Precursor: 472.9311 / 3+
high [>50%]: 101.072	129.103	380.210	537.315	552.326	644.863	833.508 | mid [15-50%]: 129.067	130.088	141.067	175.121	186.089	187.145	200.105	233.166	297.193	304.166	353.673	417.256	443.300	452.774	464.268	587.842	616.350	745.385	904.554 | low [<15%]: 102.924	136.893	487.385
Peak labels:
m/z 101.072: a2
m/z 129.067: b2
m/z 175.121: y1
m/z 186.089: b3
m/z 200.105: int AGA
m/z 297.193: int PAK
m/z 417.256: y8++
m/z 452.774: y9++
m/z 537.315: y5
m/z 552.326: y12++
m/z 587.842: y13++
m/z 616.350: y14++
m/z 644.863: y15++
m/z 833.508: y8
m/z 904.554: y9
Likeliest peptide: GAGGAGAAAPAKPAPPR
Est. probability: 0.99
Modified residues: none
Theoretical neutral mass: 1415.7633 Da
Precursor mass error: +5.7 ppm
Matched intensity: 62%
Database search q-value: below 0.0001
Protein match: Chemotaxis protein MotB (C3Y92_02815, A0A4P6HI85)
Position in protein: 302-318

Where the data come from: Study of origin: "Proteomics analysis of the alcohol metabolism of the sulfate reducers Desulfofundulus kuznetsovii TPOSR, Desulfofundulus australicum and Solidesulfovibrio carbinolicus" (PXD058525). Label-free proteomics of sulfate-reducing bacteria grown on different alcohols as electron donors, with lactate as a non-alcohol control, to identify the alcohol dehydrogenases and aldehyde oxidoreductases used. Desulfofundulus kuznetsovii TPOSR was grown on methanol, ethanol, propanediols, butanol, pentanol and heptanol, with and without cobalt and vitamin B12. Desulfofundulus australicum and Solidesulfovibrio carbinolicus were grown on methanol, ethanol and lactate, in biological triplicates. Sample conditions: material: cells; genotype: wild type; treatment: electron donor: ethanol; dose: 20 mM; medium: sulfate basal medium with cobalt and vitamin B12; time: mid-exponential phase. Cleaved with trypsin. Run on Orbitrap Exploris 480, fragmented with HCD.